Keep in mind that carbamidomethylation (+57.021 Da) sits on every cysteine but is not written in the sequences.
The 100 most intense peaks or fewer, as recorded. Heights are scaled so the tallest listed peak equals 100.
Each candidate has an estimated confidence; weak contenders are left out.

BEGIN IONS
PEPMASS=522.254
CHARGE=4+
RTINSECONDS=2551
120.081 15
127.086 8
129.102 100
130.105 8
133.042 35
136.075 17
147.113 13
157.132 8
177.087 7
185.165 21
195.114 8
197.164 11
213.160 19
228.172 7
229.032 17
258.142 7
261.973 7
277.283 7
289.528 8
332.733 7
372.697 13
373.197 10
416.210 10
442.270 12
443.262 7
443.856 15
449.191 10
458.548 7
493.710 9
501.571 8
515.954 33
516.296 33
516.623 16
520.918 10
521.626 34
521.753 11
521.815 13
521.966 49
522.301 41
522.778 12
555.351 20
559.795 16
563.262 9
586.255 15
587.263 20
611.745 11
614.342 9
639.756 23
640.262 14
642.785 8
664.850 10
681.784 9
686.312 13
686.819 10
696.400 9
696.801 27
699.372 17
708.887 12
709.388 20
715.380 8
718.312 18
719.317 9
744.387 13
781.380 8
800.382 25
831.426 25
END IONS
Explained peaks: [(449.191, "y3"), (586.255, "y4"), (800.382, "y6"), (587.263, "y9++"), (686.312, "y11++"), (258.142, "b2"), (442.270, "b4"), (555.351, "b5"), (715.380, "b6"), (133.042, "imm(C(cam))"), (686.819, "y11++ isotope")]
Best hit: KEALICPTCNVTIHNRC [almost certain]
Modified residues: only the fixed ones | Chemical formula: C85H144N28O27S3 | Matched intensity: 17% | From protein: Rho guanine nucleotide exchange factor 2 (ARHGEF2, Q92974) | Protein positions: 63-79

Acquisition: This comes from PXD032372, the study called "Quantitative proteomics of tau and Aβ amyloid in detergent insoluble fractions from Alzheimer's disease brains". The sample derives from Homo sapiens. Peptides were produced with Lys-N as the protease. Fragment spectra were generated by HCD and measured on Orbitrap Eclipse.